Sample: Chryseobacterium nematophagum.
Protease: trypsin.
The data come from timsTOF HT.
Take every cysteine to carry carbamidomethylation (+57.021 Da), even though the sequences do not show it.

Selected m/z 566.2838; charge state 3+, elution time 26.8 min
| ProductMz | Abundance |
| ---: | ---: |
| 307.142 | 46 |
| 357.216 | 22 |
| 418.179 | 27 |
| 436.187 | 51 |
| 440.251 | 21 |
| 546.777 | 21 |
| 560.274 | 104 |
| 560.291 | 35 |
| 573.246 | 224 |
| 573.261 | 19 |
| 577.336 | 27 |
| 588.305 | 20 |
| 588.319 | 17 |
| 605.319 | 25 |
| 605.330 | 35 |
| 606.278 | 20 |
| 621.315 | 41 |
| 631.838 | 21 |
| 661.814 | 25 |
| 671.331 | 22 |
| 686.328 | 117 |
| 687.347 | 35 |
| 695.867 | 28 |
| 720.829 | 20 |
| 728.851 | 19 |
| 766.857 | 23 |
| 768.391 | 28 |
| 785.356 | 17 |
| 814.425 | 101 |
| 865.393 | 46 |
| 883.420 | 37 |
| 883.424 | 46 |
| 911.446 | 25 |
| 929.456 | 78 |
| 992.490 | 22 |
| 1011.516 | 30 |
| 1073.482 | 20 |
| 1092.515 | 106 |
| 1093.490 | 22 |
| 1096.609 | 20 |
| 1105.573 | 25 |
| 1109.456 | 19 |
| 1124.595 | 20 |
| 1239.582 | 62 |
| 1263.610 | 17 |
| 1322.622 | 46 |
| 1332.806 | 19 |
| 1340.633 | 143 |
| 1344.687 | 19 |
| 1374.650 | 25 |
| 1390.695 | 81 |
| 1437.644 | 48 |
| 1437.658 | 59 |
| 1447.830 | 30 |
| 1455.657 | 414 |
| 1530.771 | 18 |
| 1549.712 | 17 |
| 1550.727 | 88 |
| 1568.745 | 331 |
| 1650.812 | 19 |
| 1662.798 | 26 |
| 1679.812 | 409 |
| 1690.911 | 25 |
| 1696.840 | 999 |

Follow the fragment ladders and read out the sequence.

For the precursor at m/z 566.2838 in charge state 3+, the neutral mass is 1695.830 Da.

Stepping through the y ions from the C-terminus, beginning from water plus a proton (19.018):
y2 307.142: +288.124 = a mass that would fit C(+57.02) + K
y3 436.187: +129.045 = E
y4 573.246: +137.059 = H
y5 686.328: +113.082 = L/I
y6 814.425: +128.097 = K
y7 929.456: +115.031 = D
y8 1092.515: +163.059 = Y
y9 1239.582: +147.067 = F
y10 1340.633: +101.051 = T
y11 1455.657: +115.024 = D
y12 1568.745: +113.088 = L/I
Step from the last y ion to MH+: 128.09 = K

b series | from N-terminus | start H+ (1.007):
b(n) 357.216: +356.209 = a stretch that the mass alone does not identify
b(n) 605.330: +248.114 = a mass that would fit F + T
b(n) 768.391: +163.061 = Y
b(n) 883.420: +115.029 = D
b(n) 1011.516: +128.096 = K
b(n) 1124.595: +113.079 = L/I
b(n) 1390.695: +266.100 = a mass that would fit E + H
b(n) 1550.727: +160.032 = C(+57.02)
From: last b ion; to: whole peptide (MH+ - H2O); difference: 128.10 = K

It matches KLDTFYDKIHECK, which is 1695.829 Da by calculation. The ladders do not distinguish L from I.

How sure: 99%
Peaks accounted for: 307.142 [y2] | 357.216 [b3] | 418.179 [y3-18] | 436.187 [y3] | 440.251 [b4-18] | 573.246 [y4] | 577.336 [a5] | 588.305 [b5-17] | 605.330 [b5] | 661.814 [y10-18^2] | 686.328 [y5] | 687.347 [b11-17^2] | 766.857 [b12-18^2] | 768.391 [b6] | 814.425 [y6] | 883.420 [b7] | 911.446 [y7-18] | 929.456 [y7] | 1011.516 [b8] | 1092.515 [y8] | 1096.609 [a9] | 1124.595 [b9] | 1239.582 [y9] | 1322.622 [y10-18] | 1340.633 [y10] | 1390.695 [b11] | 1437.644 [y11-18] | 1455.657 [y11] | 1550.727 [b12] | 1568.745 [y12] | 1696.840 [precursor]